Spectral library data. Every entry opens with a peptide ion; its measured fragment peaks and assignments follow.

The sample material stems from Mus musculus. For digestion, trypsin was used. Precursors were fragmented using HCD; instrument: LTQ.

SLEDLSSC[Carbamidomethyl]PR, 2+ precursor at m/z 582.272
    130.086	28
    136.076	84
    141.066	19
    143.082	18
    147.113	47
    155.081	18
    156.077	38
    158.092	25 [y1-NH3]
    171.076	24
    173.128	999 [a2]
    175.119	107 [y1]
    185.092	21
    186.087	17
    197.128	20
    199.071	39
    200.103	30
    201.123	340 [b2]
    209.092	20
    212.103	19
    212.139	25
    215.139	35 [internal LE-CO]
    217.082	27 [internal ED-CO]
    227.066	42 [internal ED-H2O]
    229.118	26 [internal DL]
    243.134	24 [internal LE]
    244.093	20
    245.077	83 [internal ED]
    255.145	99 [y2-NH3]
    272.172	141 [y2]
    299.140	20
    312.155	34 [b3-H2O]
    317.073	33
    330.165	46 [b3]
    340.150	25 [internal LED-H2O]
    341.146	24
    358.161	44 [internal LED]
    381.175	18
    398.171	19
    398.228	20
    399.186	22
    415.175	27 [y3-NH3]
    427.182	56 [b4-H2O]
    432.202	86 [y3]
    445.192	89 [b4]
    451.197	20
    519.234	256 [y4]
    558.278	19 [b5]
    570.248	20
    588.254	28 [y5-H2O]
    606.266	699 [y5]
    606.316	17
    690.366	68
    719.350	399 [y6]
    743.392	20
    745.417	26
    751.421	20
    751.920	95
    834.376	522 [y7]
    846.461	67
    945.411	103 [y8-H2O]
    946.400	25 [y8-NH3]
    947.501	34
    963.420	572 [y8]
    1025.478	20
Probability correct: 99%

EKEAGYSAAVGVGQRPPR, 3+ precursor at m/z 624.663
    136.076	34 [imm(Y)]
    139.086	24
    175.119	28 [y1]
    195.113	36 [internal PP]
    222.123	103
    223.108	28
    230.114	13 [internal SAA]
    240.134	371 [b2-H2O]
    241.118	18 [b2-NH3]
    258.144	57 [b2]
    268.129	14
    286.139	38
    297.155	13
    311.171	28 [internal KEA-H2O]
    323.171	23
    329.181	22 [internal KEA]
    333.156	18
    341.181	17
    351.166	86
    357.176	36
    369.176	112 [b3-H2O]
    369.224	110 [y3]
    375.165	17
    387.187	113 [b3]
    393.176	13 [internal YSAA]
    412.219	21
    422.202	18
    433.751	36 [y8++]
    440.213	49 [b4-H2O]
    450.198	17
    458.224	20 [b4]
    483.285	38 [y9++]
    497.235	18 [b5-H2O]
    518.804	65 [y10++]
    554.322	113 [y11++]
    575.973	13
    581.648	65 [y17+++]
    597.838	396 [y12++]
    612.654	33
    618.658	143 [parent-H2O+++]
    632.306	14
    660.298	14 [b6-H2O]
    679.369	238 [y13++]
    693.378	64 [y6-NH3]
    699.371	14 [y14-NH3++]
    707.880	728 [y14++]
    710.401	18 [y6]
    734.395	19 [y15-H2O++]
    734.891	20 [y15-NH3++]
    743.398	843 [y15++]
    790.402	17
    792.445	18 [y7-NH3]
    798.914	126 [y16-H2O++]
    807.920	999 [y16++]
    812.911	15
    849.468	100 [y8-NH3]
    866.493	29 [y8]
    948.534	36 [y9-NH3]
    965.564	17 [y9]
    1019.575	24 [y10-NH3]
    1046.536	17
    1117.573	22
    1177.639	13 [y12-NH3]
    1246.612	24
Probability correct: 99%

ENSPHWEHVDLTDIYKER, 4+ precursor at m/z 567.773
    136.076	440 [imm(Y)]
    157.061	63
    175.119	326 [y1]
    181.060	123
    199.071	115
    201.123	235 [internal DL-CO]
    207.124	78 [internal PH-CO]
    226.082	292 [b2-H2O]
    229.118	94 [internal DL]
    235.118	219 [internal PH]
    237.123	87
    244.092	119 [b2]
    249.159	69
    298.163	202 [y4++]
    304.161	256 [y2]
    313.113	78 [b3-H2O]
    324.145	69 [internal HW]
    354.705	267 [y5++]
    402.674	144
    412.218	65 [y6++]
    432.256	767 [y3]
    445.192	63 [internal DLTD]
    451.200	119
    453.187	92 [internal HWE]
    462.742	160 [y7++]
    463.577	76 [y11+++]
    485.243	70 [y15++++]
    485.493	93 [y15++++ iso1]
    486.209	179
    500.206	190 [b8-H2O++]
    519.231	79
    519.284	125 [y8++]
    547.225	124 [b5-H2O]
    559.014	73
    559.264	81
    563.270	134 [parent-H2O++++]
    563.519	218 [parent-NH3++++]
    563.769	137 [parent-NH3++++ iso1]
    576.798	244 [y9++]
    578.293	63 [y4-NH3]
    595.319	999 [y4]
    598.743	73
    607.253	375 [b10-H2O++]
    614.303	177 [y14+++]
    615.780	89
    626.331	169 [y10++]
    646.654	80 [y15+++]
    663.796	75 [b11-H2O++]
    694.860	127 [y11++]
    705.314	110
    708.402	268 [y5]
    733.302	61 [b6-H2O]
    762.827	126
    763.325	147
    771.832	303 [b13-H2O++]
    823.430	362 [y6]
    852.424	130 [y13++]
    862.346	166 [b7-H2O]
    870.442	68
    924.477	346 [y7]
    996.442	64
    999.406	97 [b8-H2O]
    1037.564	115 [y8]
    1152.588	234 [y9]
Probability correct: 99%